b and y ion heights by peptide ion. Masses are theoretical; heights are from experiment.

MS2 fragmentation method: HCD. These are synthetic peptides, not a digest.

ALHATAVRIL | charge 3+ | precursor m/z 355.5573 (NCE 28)
"132.10","10" [y(1)]
"185.13","3" [b(2)]
"245.19","5" [y(2)]
"247.64","5" [b(5)++]
"250.68","3" [y(4)++]
"322.19","38" [b(3)]
"393.22","16" [b(4)]
"401.29","94" [y(3)]
"410.74","31" [b(8)++]
"440.77","30" [y(8)++]
"467.29","3" [b(9)++]
"494.27","21" [b(5)]
"497.31","11" [y(9)++]
"500.36","100" [y(4)]
"565.31","14" [b(6)]
"571.39","50" [y(5)]
"672.44","17" [y(6)]
"743.48","36" [y(7)]

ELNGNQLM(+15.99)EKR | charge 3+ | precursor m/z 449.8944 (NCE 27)
"152.11","1" [y(2)++]
"175.12","14" [y(1)]
"243.13","7" [b(2)]
"290.15","12" [y(4)++]
"303.21","14" [y(2)]
"346.69","15" [y(5)++]
"410.72","14" [y(6)++]
"467.74","20" [y(7)++]
"496.25","92" [y(8)++]
"528.24","4" [b(5)]
"553.27","100" [y(9)++]
"579.29","12" [y(4)]
"609.82","5" [y(10)++]
"692.38","10" [y(5)]
"820.43","5" [y(6)]
"934.48","2" [y(7)]

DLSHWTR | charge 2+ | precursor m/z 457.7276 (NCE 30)
"175.12","14" [y(1)]
"229.12","25" [b(2)]
"276.17","20" [y(2)]
"300.16","65" [y(4)++]
"316.15","3" [b(3)]
"343.67","78" [y(5)++]
"400.21","22" [y(6)++]
"453.21","8" [b(4)]
"462.25","85" [y(3)]
"599.30","47" [y(4)]
"639.29","2" [b(5)]
"686.34","100" [y(5)]
"740.34","2" [b(6)]

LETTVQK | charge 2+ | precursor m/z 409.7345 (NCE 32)
"147.11","13" [y(1)]
"243.13","35" [b(2)]
"275.17","43" [y(2)]
"344.18","2" [b(3)]
"374.24","30" [y(3)]
"475.29","19" [y(4)]
"576.34","100" [y(5)]
"705.38","50" [y(6)]

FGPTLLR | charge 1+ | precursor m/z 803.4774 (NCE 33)
"175.12","100" [y(1)]
"288.20","14" [y(2)]
"403.20","11" [b(4)]
"516.28","24" [b(5)]
"599.39","10" [y(5)]
"629.37","12" [b(6)]

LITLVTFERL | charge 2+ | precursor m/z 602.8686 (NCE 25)
"132.10","1" [y(1)]
"227.18","66" [b(2)]
"288.20","5" [y(2)]
"328.22","36" [b(3)]
"382.72","3" [y(6)++]
"417.25","8" [y(3)]
"441.31","20" [b(4)]
"489.78","16" [y(8)++]
"537.32","8" [b(9)++]
"540.38","16" [b(5)]
"546.33","3" [y(9)++]
"564.31","23" [y(4)]
"641.42","5" [b(6)]
"665.36","80" [y(5)]
"764.43","62" [y(6)]
"877.51","22" [y(7)]
"978.56","100" [y(8)]
"1091.65","3" [y(9)]

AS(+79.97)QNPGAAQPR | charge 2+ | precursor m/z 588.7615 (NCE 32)
"175.12","1" [y(1)]
"272.17","17" [y(2)]
"348.69","20" [y(7)++]
"400.23","7" [y(3)]
"405.71","2" [y(8)++]
"471.27","12" [y(4)]
"542.30","7" [y(5)]
"599.33","13" [y(6)]
"696.38","100" [y(7)]
"810.42","18" [y(8)]

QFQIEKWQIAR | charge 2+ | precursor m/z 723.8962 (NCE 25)
"175.12","33" [y(1)]
"246.16","17" [y(2)]
"276.13","33" [b(2)]
"359.24","17" [y(3)]
"404.19","50" [b(3)]
"487.30","33" [y(4)]
"517.28","17" [b(4)]
"586.33","67" [y(9)++]
"646.32","17" [b(5)]
"659.87","50" [y(10)++]
"673.38","100" [y(5)]
"801.47","83" [y(6)]
"930.52","100" [y(7)]
"1043.60","67" [y(8)]
"1171.66","67" [y(9)]

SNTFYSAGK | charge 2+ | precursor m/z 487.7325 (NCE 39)
"147.11","26" [y(1)]
"202.08","62" [b(2)]
"204.13","83" [y(2)]
"275.17","66" [y(3)]
"303.13","12" [b(3)]
"336.67","2" [y(6)++]
"362.20","100" [y(4)]
"525.27","80" [y(5)]
"672.34","26" [y(6)]
"773.38","13" [y(7)]